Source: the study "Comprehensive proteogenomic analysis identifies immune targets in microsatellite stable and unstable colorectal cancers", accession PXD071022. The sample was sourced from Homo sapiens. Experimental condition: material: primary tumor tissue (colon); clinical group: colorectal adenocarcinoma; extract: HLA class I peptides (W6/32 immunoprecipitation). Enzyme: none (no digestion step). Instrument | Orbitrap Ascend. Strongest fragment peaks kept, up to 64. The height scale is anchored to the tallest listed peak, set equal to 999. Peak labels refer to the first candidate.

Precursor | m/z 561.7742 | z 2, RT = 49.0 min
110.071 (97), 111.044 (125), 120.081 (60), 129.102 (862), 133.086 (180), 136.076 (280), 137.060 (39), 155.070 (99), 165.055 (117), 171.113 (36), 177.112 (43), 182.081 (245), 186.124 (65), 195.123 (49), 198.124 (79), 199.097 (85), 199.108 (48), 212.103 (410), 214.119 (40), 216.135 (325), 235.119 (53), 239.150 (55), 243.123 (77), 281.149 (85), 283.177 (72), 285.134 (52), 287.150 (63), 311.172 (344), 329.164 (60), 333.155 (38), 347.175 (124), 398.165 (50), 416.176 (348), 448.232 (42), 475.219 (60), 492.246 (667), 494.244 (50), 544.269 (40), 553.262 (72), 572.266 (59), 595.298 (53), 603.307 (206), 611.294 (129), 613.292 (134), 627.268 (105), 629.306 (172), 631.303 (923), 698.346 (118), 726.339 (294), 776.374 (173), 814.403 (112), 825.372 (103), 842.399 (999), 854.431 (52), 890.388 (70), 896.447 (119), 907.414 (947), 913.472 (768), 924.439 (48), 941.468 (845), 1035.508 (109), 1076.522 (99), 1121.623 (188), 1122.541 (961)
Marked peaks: y1 +Y at 182.081 | y2 +V at 281.149 | y4 +PN at 492.246 | y5 +H at 629.306 | y6 +F at 776.374 | y7 +M at 907.414 | y8 +K at 1035.508 | b2 +SK at 216.135 | b3 +M at 347.175 | b4 +F at 494.244 | b5 +H at 631.303 | b7 +PN at 842.399 | b8 +V at 941.468 | y4-NH3 at 475.219 | y7-NH3 at 890.388 | b2-H2O at 198.124 | b2-NH3 at 199.108 | b3-H2O at 329.164 | b5-H2O at 613.292 | b7-NH3 at 825.372 | b8-NH3 at 924.439 | a5 at 603.307 | a7 at 814.403 | a8 at 913.472 | parent-NH3^2 at 553.262 | parent at 1122.541 | internal NV-CO at 186.124 | internal PN at 212.103 | internal NV at 214.119 | internal HP at 235.119 | internal FH at 285.134 | internal PNV at 311.172 | internal MFH at 416.176 | internal HPNV at 448.232 | internal KMFH at 544.269 | Imm-H at 110.071 | Imm-F at 120.081 | Imm-Y at 136.076
Best hit: SKMFHPNVY
Assignment confidence: 99%
Mods: none
Theoretical neutral mass: 1121.5328 Da
Mass error: +0.9 ppm
Backbone bonds with an ion: 7 of 8
Measured neutral mass: 1121.534 Da